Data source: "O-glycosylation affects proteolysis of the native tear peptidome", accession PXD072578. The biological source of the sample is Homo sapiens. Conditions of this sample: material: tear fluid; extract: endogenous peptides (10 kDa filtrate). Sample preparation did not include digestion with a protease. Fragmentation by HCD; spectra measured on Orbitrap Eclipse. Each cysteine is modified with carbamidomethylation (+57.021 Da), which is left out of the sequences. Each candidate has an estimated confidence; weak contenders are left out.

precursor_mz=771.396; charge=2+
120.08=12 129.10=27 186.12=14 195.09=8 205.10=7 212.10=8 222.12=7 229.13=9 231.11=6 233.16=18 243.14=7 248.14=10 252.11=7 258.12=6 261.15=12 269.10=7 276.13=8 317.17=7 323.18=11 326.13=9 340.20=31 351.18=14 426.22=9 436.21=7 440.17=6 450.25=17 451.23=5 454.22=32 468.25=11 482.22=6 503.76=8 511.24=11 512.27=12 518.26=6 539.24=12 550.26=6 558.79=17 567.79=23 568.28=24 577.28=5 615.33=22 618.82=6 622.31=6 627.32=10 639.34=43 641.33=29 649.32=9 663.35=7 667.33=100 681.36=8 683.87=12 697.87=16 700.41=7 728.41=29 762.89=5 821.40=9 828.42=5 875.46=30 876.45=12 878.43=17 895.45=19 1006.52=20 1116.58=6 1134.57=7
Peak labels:
  261.15 y2 +IE
  875.46 y8
  186.12 b2 +KG
  317.17 b3 +M
  454.22 b4 +H
  511.24 b5 +G
  667.33 b7 +GV
  821.40 b9 +PG
  878.43 b10 +G
  1006.52 b11 +K
  503.76 b11++
  1134.57 b12 +Q
  567.79 b12++
  641.33 b13++ +F
  697.87 b14++ +I
  518.26 y4-H2O
  436.21 b4-H2O
  550.26 b6-H2O
  649.32 b7-H2O
  1116.58 b12-H2O
  558.79 b12-H2O++
  426.22 a4
  639.34 a7
  762.89 precursor-NH3++
  212.10 internal PGG
  243.14 internal GGK
  248.14 internal QF-CO
  252.11 internal HGG
  269.10 internal MH
  276.13 internal QF
  326.13 internal GMH
  340.20 internal PGGK
  351.18 internal HGGV
  468.25 internal PGGKQ
  615.33 internal PGGKQF
  120.08 imm F
Possible sequences: {"KGMHGGVPGGKQFIE": "confident, 99%"}
Mods: none; Molecular formula: C68H108N20O19S; Monoisotopic mass: 1540.7820 Da; Cleavages seen: 11 of 14; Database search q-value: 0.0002; From protein: Extracellular glycoprotein lacritin (LACRT, Q9GZZ8); Protein positions: 104-118; Precursor neutral mass: 1540.777 Da